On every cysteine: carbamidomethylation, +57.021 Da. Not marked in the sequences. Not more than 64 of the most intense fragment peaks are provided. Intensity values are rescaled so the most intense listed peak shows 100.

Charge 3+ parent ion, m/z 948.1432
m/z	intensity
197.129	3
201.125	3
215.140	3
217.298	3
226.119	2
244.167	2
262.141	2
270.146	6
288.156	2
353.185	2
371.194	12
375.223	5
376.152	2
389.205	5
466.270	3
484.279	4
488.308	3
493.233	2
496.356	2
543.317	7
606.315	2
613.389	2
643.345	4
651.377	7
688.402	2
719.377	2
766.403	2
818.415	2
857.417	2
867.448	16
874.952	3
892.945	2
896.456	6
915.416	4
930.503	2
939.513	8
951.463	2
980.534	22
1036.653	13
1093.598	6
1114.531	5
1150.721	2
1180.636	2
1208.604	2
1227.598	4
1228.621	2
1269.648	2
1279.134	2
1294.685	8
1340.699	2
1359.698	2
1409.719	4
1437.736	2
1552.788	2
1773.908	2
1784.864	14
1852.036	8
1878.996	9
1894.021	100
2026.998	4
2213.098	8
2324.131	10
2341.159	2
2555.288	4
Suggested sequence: TSVTIQWNKPDYDGGSIITDYIIDK
Match confidence: 99%
Other candidates: -
Monoisotopic mass: 2841.4073 Da
Precursor error: +0.2 ppm
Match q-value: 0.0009
Residues whose order the peaks leave open: T1-V3, N8-K9, P10-Y12, D24-K25
Marked peaks:
197.13: int. TI-H2O
201.13: int. VT
215.14: int. TI
262.14: y2+
270.15: b3-H2O+
288.16: b3+
371.19: b4-H2O+
375.22: y3+
376.15: int. PDY
389.21: b4+
484.28: b5-H2O+
488.31: y4+
493.23: int. ITDY
651.38: y5+
766.40: y6+
867.45: y7+
892.95: y16++
980.53: y8+
1093.60: y9+
1180.64: y10+
1227.60: y21++
1269.65: y22-NH3++
1294.69: y12+
1409.72: y13+
1784.86: y16+
2027.00: y18+
2213.10: y19+
2324.13: y20-NH3+
2341.16: y20+
2555.29: y22+

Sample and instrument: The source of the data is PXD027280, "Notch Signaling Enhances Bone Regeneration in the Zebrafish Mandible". Sample organism: Danio rerio. Sample conditions: material: regenerating mandible tissue. Proteolysis was carried out with trypsin. The measurements were made on Q Exactive HF. The software merged each recognised isotope cluster into one peak at charge 1.